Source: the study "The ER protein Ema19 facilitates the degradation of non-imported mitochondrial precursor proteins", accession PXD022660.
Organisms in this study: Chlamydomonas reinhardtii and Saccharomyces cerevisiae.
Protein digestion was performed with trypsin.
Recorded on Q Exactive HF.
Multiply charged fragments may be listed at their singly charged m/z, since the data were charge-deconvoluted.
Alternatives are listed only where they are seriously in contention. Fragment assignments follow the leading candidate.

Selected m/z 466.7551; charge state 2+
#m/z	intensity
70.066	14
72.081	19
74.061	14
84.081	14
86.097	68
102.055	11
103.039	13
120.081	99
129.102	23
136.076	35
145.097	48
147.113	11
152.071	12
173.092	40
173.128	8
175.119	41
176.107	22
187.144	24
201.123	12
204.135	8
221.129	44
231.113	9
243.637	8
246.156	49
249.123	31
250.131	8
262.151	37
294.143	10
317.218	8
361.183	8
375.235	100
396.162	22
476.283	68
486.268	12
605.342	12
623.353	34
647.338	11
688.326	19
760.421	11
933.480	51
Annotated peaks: 147.113 -> y1 +K, 204.135 -> y2 +G, 317.218 -> y3 +I, 647.338 -> y6 +NSE, 760.421 -> y7 +L, 173.092 -> b2 +TA, 129.102 -> y1-H2O, 74.061 -> a1, 145.097 -> a2, 84.081 -> Imm-K-NH3, 86.097 -> Imm-L/I, 102.055 -> Imm-E
Proposed peptide: TALNSEIGK (confidence 0.99)
PTMs: none | Mass error: -1.9 ppm | Matched intensity: 25%